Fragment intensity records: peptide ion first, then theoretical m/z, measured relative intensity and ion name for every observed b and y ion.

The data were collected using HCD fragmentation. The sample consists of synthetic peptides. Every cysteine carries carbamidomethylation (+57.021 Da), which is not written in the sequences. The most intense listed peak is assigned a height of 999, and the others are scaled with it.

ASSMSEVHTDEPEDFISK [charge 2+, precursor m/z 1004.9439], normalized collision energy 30
147.113 <320> = y1; 234.145 <999> = y2; 347.229 <310> = y3; 494.297 <380> = y4; 609.324 <100> = y5; 659.302 <140> = y11^2;
758.299 <150> = b14^2; 816.873 <120> = y14^2; 829.351 <340> = b8; 835.420 <549> = y7; 925.909 <110> = y16^2; 930.399 <230> = b9;
964.462 <190> = y8; 1045.426 <150> = b10; 1079.489 <340> = y9; 1174.468 <609> = b11; 1180.537 <400> = y10; 1317.596 <809> = y11;
1416.664 <130> = y12; 1515.590 <300> = b14; 1662.659 <160> = b15

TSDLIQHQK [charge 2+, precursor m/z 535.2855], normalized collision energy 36
147.113 <160> = y1; 189.087 <360> = b2; 275.171 <290> = y2; 304.114 <999> = b3; 383.732 <80> = y6^2; 412.230 <739> = y3;
417.198 <230> = b4; 441.246 <100> = y7^2; 484.762 <150> = y8^2; 540.289 <400> = y4; 653.373 <659> = y5; 766.457 <360> = y6;
795.400 <50> = b7; 881.484 <509> = y7; 968.516 <140> = y8

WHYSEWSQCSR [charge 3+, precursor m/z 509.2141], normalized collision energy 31
175.119 <110> = y1; 211.594 <20> = y3^2; 262.151 <190> = y2; 275.624 <20> = y4^2; 319.140 <70> = y5^2; 324.146 <500> = b2;
412.179 <40> = y6^2; 422.182 <779> = y3; 445.185 <20> = b6^2; 487.209 <200> = b3; 488.701 <20> = b7^2; 550.240 <709> = y4;
574.241 <80> = b4; 637.272 <999> = y5; 670.278 <40> = y10^2; 703.283 <400> = b5; 823.352 <110> = y6; 889.363 <140> = b6;
976.395 <10> = b7

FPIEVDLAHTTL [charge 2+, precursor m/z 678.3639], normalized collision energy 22
132.102 <210> = y1; 245.128 <290> = b2; 334.197 <140> = y3; 358.213 <200> = b3; 471.256 <200> = y4; 487.255 <220> = b4;
511.769 <320> = b9^2; 556.303 <130> = y10^2; 562.293 <929> = b10^2; 586.324 <190> = b5; 604.830 <949> = y11^2; 612.817 <999> = b11^2;
655.377 <140> = y6; 701.350 <100> = b6; 770.404 <230> = y7; 869.473 <340> = y8; 885.472 <180> = b8; 998.515 <470> = y9;
1022.531 <250> = b9; 1111.599 <539> = y10; 1123.578 <100> = b10; 1208.652 <90> = y11

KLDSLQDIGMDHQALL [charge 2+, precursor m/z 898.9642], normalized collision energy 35
132.102 <34> = y1; 242.186 <241> = b2; 245.186 <69> = y2; 357.213 <482> = b3; 557.329 <241> = b5; 581.341 <207> = y5;
677.327 <654> = b12^2; 685.388 <207> = b6; 696.367 <69> = y6; 741.356 <999> = b13^2; 776.875 <689> = b14^2; 800.415 <551> = b7;
833.417 <310> = b15^2; 884.429 <172> = y8; 913.499 <310> = b8; 970.520 <103> = b9; 1101.561 <103> = b10; 1216.588 <517> = b11;
1353.647 <207> = b12

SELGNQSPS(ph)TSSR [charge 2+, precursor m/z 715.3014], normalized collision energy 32
175.119 <310> = y1; 217.082 <999> = b2; 262.151 <400> = y2; 330.166 <170> = b3; 387.187 <140> = b4; 629.289 <110> = b6;
714.282 <909> = y6; 801.314 <649> = y7; 1100.437 <330> = y10

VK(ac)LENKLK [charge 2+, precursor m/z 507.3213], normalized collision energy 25
147.113 <160> = y1; 260.197 <60> = y2; 270.181 <649> = b2; 377.727 <20> = b6^2; 383.265 <110> = b3; 388.292 <20> = y3;
434.269 <20> = b7^2; 457.787 <539> = y7^2; 502.335 <90> = y4; 512.308 <40> = b4; 626.351 <20> = b5; 631.377 <210> = y5;
744.461 <999> = y6; 754.446 <50> = b6; 867.530 <190> = b7; 914.567 <90> = y7

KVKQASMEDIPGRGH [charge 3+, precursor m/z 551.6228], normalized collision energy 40
156.077 <100> = y1; 213.098 <40> = y2; 228.171 <40> = b2; 262.140 <330> = y5^2; 318.682 <10> = y6^2; 356.266 <20> = b3;
387.221 <50> = b7^2; 426.221 <110> = y4; 451.742 <10> = b8^2; 484.324 <20> = b4; 509.255 <100> = b9^2; 523.274 <999> = y5;
555.361 <30> = b5; 614.324 <10> = b11^2; 636.358 <80> = y6; 642.393 <30> = b6; 751.385 <60> = y7; 773.434 <20> = b7;
880.427 <30> = y8; 902.476 <10> = b8; 1017.503 <70> = b9

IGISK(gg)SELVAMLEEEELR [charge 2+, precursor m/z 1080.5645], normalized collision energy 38
171.113 <90> = b2; 175.119 <340> = y1; 284.197 <60> = b3; 288.203 <290> = y2; 417.246 <130> = y3; 546.288 <200> = y4;
613.367 <50> = b5; 675.331 <230> = y5; 804.373 <200> = y6; 829.441 <80> = b7; 917.457 <310> = y7; 1048.498 <360> = y8;
1119.535 <999> = y9; 1218.604 <629> = y10; 1331.688 <390> = y11; 1460.730 <270> = y12; 1547.762 <649> = y13

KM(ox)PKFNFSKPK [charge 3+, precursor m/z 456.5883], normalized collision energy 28
147.113 <80> = y1; 244.166 <500> = y2; 276.138 <160> = b2; 303.684 <40> = y5^2; 324.681 <70> = b5^2; 360.706 <30> = y6^2;
372.261 <60> = y3; 373.190 <110> = b3; 381.702 <20> = b6^2; 434.240 <70> = y7^2; 455.236 <30> = b7^2; 459.293 <330> = y4;
498.287 <110> = y8^2; 501.285 <60> = b4; 546.814 <999> = y9^2; 562.800 <150> = b9^2; 606.361 <330> = y5; 611.326 <110> = b10^2;
620.331 <500> = y10^2; 648.354 <60> = b5; 720.404 <210> = y6; 762.397 <10> = b6; 867.472 <190> = y7; 995.567 <40> = y8;
996.497 <80> = b8

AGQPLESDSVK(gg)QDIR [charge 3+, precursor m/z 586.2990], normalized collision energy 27
129.066 <90> = b2; 175.119 <30> = y1; 257.124 <130> = b3; 288.203 <170> = y2; 387.217 <40> = y5^2; 403.230 <40> = y3;
480.267 <20> = y7^2; 531.289 <80> = y4; 581.297 <40> = y9^2; 645.818 <60> = y10^2; 702.360 <60> = y11^2; 750.886 <999> = y12^2;
773.426 <110> = y5; 872.495 <20> = y6; 959.527 <50> = y7; 1074.554 <30> = y8; 1161.586 <80> = y9; 1290.628 <70> = y10;
1403.713 <10> = y11

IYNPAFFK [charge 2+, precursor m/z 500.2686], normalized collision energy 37
147.113 <250> = y1; 277.155 <270> = b2; 294.181 <440> = y2; 305.173 <50> = y5^2; 391.198 <40> = b3; 441.250 <579> = y3;
512.287 <200> = y4; 559.287 <40> = b5; 609.340 <999> = y5; 706.356 <90> = b6; 723.382 <330> = y6; 886.446 <210> = y7

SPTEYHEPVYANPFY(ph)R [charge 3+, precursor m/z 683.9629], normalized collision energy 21
185.092 <40> = b2; 331.639 <420> = y4^2; 388.660 <130> = y5^2; 422.677 <40> = b7^2; 424.179 <40> = y6^2; 505.710 <160> = y7^2;
520.738 <160> = b9^2; 565.217 <40> = y3; 602.269 <290> = b10^2; 603.771 <110> = y9^2; 637.788 <539> = b11^2; 662.270 <999> = y4;
694.810 <509> = b12^2; 776.313 <310> = y5; 844.347 <120> = b7; 847.350 <170> = y6; 933.398 <110> = y14^2; 1010.413 <100> = y7;
1040.468 <220> = b9; 1203.532 <70> = b10; 1274.569 <90> = b11; 1388.612 <120> = b12

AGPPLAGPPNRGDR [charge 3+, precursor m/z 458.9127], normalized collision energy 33
129.066 <30> = b2; 175.119 <100> = y1; 226.119 <20> = b3; 406.212 <30> = y7^2; 434.723 <90> = y8^2; 436.255 <20> = b5;
470.241 <250> = y9^2; 526.783 <230> = y10^2; 575.310 <999> = y11^2; 623.836 <60> = y12^2; 652.347 <20> = y13^2